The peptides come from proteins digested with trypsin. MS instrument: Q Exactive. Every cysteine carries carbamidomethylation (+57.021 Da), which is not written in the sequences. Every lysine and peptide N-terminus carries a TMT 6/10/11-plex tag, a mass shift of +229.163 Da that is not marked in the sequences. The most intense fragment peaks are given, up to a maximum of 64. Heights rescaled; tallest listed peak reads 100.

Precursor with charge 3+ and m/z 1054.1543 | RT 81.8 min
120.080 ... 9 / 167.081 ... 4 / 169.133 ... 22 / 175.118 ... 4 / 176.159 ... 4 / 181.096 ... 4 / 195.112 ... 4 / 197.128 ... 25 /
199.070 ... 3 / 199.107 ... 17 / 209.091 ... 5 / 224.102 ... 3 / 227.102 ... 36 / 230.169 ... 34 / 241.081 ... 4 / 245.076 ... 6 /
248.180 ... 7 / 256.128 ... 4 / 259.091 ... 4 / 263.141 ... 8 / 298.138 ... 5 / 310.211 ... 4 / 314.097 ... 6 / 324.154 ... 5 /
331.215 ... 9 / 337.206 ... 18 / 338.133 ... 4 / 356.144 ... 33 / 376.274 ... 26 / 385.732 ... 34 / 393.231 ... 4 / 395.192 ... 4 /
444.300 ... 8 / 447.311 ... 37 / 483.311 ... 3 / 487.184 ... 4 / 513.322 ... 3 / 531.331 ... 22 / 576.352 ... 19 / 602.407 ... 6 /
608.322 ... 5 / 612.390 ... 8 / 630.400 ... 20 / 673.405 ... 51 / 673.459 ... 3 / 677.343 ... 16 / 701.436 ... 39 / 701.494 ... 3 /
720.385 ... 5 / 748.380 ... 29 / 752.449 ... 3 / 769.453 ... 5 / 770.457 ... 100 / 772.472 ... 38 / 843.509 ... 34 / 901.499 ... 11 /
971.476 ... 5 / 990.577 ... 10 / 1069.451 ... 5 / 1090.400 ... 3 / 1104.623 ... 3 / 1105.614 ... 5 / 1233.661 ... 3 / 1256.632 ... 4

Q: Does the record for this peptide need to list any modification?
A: Yes, it bears phosphorylation on S14 and oxidation on M19.

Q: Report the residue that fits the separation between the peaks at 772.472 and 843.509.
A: With a residue mass of 71.037, alanine (A) matches the gap of 71.037.

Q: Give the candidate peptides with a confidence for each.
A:
  TLSVAAAFNEDEDS[Phospho]EPEEM[Oxidation]PPEAK (prob. 98%)

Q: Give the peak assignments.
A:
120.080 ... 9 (imm F) / 167.081 ... 4 (?) / 169.133 ... 22 (?) / 175.118 ... 4 (?) / 176.159 ... 4 (?) / 181.096 ... 4 (?) / 195.112 ... 4 (int PP) / 197.128 ... 25 (?) /
199.070 ... 3 (?) / 199.107 ... 17 (int EP-CO) / 209.091 ... 5 (int EP-H2O) / 224.102 ... 3 (?) / 227.102 ... 36 (int EP) / 230.169 ... 34 (intact tag) / 241.081 ... 4 (int EE-H2O) / 245.076 ... 6 (int ED) /
248.180 ... 7 (?) / 256.128 ... 4 (?) / 259.091 ... 4 (int EE) / 263.141 ... 8 (?) / 298.138 ... 5 (int PEA) / 310.211 ... 4 (?) / 314.097 ... 6 (?) / 324.154 ... 5 (int PPE) /
331.215 ... 9 (b1+) / 337.206 ... 18 (y4++) / 338.133 ... 4 (int EPE-H2O) / 356.144 ... 33 (int EPE) / 376.274 ... 26 (y1+) / 385.732 ... 34 (y5++) / 393.231 ... 4 (?) / 395.192 ... 4 (int PPEA) /
444.300 ... 8 (b2+) / 447.311 ... 37 (y2+) / 483.311 ... 3 (?) / 487.184 ... 4 (?) / 513.322 ... 3 (b3-H2O+) / 531.331 ... 22 (b3+) / 576.352 ... 19 (y3+) / 602.407 ... 6 (a4+) /
608.322 ... 5 (?) / 612.390 ... 8 (b4-H2O+) / 630.400 ... 20 (b4+) / 673.405 ... 51 (y4+) / 673.459 ... 3 (?) / 677.343 ... 16 (?) / 701.436 ... 39 (b5+) / 701.494 ... 3 (?) /
720.385 ... 5 (?) / 748.380 ... 29 (?) / 752.449 ... 3 (y5-H2O+) / 769.453 ... 5 (?) / 770.457 ... 100 (y5+) / 772.472 ... 38 (b6+) / 843.509 ... 34 (b7+) / 901.499 ... 11 (?) /
971.476 ... 5 (?) / 990.577 ... 10 (b8+) / 1069.451 ... 5 (?) / 1090.400 ... 3 (?) / 1104.623 ... 3 (b9+) / 1105.614 ... 5 (?) / 1233.661 ... 3 (b10+) / 1256.632 ... 4 (?)

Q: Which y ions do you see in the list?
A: y1, y2, y3, y4 and y5.